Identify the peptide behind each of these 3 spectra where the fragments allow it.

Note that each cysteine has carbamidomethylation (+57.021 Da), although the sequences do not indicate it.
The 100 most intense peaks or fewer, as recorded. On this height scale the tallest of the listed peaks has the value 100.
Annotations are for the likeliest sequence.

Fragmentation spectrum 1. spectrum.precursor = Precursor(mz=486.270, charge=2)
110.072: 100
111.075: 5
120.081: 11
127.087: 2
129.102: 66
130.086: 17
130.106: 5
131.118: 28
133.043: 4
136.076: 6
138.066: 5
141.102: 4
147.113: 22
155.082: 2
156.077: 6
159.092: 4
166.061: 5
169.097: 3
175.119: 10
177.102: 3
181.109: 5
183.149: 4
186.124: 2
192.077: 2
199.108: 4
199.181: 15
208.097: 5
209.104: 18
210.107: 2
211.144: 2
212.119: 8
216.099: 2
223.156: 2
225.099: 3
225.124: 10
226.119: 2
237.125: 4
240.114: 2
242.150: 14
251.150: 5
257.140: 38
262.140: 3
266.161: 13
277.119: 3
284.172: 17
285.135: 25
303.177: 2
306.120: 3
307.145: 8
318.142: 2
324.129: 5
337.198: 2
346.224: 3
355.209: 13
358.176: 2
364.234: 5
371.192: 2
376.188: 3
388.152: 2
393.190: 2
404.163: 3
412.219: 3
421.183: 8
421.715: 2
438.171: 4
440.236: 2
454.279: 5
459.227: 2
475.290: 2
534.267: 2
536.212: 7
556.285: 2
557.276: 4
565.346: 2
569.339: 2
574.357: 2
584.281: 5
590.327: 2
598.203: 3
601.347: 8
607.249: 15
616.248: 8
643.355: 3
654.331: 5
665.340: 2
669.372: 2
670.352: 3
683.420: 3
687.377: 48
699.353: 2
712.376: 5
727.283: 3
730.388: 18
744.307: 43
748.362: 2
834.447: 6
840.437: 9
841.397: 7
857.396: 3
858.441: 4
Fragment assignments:
110.072 immonium H
111.075 immonium H+i
120.081 immonium F
129.102 y1-H2O
130.086 y1-NH3
130.106 y1-H2O+i
147.113 y1
225.124 b2-NH3
242.150 b2
266.161 y2-H2O
284.172 y2
337.198 y3-H2O
355.209 y3
358.176 EFV-H2O internal
371.192 b3
376.188 EFV internal
454.279 y4
601.347 y5
670.352 b6-H2O
712.376 y6-H2O
730.388 y6
840.437 y7-H2O
858.441 y7
Best hit: LQEFVAHK
Confidence: near certain
Other contenders: none in contention

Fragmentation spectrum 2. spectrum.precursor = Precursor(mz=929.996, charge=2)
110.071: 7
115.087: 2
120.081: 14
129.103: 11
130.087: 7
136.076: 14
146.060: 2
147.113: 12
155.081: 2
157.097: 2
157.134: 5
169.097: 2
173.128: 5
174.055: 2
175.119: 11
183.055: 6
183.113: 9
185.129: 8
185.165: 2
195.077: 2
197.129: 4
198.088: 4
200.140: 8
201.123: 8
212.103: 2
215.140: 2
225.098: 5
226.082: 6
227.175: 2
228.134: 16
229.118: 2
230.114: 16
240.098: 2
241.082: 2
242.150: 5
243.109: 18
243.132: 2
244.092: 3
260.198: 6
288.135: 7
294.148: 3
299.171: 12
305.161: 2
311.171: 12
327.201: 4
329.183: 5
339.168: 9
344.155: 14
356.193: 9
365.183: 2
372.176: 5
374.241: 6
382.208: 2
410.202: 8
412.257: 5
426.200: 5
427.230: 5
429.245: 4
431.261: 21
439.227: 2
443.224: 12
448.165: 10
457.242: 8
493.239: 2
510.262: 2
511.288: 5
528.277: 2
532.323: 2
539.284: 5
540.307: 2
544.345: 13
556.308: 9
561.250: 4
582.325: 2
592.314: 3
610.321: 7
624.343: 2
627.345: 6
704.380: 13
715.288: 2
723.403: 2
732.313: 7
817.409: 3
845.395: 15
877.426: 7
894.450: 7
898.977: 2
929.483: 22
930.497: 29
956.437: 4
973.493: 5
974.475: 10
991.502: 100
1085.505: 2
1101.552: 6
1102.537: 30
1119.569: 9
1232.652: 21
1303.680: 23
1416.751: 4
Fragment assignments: no ion series assigned
Best hit: unknown

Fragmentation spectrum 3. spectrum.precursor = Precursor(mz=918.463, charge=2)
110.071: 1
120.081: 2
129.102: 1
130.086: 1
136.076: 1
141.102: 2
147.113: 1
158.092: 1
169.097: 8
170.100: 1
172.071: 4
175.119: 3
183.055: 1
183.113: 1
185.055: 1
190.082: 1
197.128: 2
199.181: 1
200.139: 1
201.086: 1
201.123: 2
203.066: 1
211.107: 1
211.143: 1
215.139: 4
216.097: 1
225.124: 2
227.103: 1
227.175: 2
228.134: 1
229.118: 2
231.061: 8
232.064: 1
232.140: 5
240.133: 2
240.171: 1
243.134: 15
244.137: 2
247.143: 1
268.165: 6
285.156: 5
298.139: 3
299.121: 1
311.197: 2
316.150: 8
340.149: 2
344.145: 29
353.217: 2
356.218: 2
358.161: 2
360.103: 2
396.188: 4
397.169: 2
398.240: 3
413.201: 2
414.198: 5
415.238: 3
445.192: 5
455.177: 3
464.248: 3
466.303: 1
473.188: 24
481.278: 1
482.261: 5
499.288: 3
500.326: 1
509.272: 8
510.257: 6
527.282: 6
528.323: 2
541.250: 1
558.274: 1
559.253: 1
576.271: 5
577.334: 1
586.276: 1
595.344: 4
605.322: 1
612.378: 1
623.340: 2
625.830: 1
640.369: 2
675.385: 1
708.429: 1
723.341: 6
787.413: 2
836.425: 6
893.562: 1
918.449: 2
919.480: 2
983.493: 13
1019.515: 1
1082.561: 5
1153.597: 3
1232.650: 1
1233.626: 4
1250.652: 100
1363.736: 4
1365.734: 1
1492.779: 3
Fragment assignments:
120.081 immonium F
141.102 PA-CO internal
158.092 y1-NH3
169.097 PA internal
170.100 PA internal+i
175.119 y1
201.123 DI-CO internal
203.066 a2
211.143 IP internal
215.139 IE-CO internal
216.097 SQ internal
225.124 IE-H2O internal
229.118 DI internal
231.061 b2
232.064 b2+i
232.140 y2
243.134 IE internal
244.137 IE internal+i
247.143 VF internal
268.165 PAV internal
316.150 a3
340.149 DIE-H2O internal
344.145 b3
356.218 IEI internal
358.161 DIE internal
445.192 a4
455.177 b4-H2O
473.188 b4
558.274 a5
576.271 y5
586.276 b5
625.830 y11^2
675.385 PAVFLF internal
723.341 y6
836.425 y7
983.493 y8
1082.561 y9
1153.597 y10
1232.650 y11-H2O
1233.626 y11-NH3
1250.652 y11
1363.736 y12
1492.779 y13
Best hit: DDIEIPAVFLFSQEGR
Confidence: near certain
Other contenders: none in contention

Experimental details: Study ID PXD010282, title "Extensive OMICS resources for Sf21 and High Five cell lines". Organisms in this study: Spodoptera frugiperda and Trichoplusia ni. Digestion: trypsin. Processing: isotope clusters collapsed and converted to charge 1; other peaks left as measured.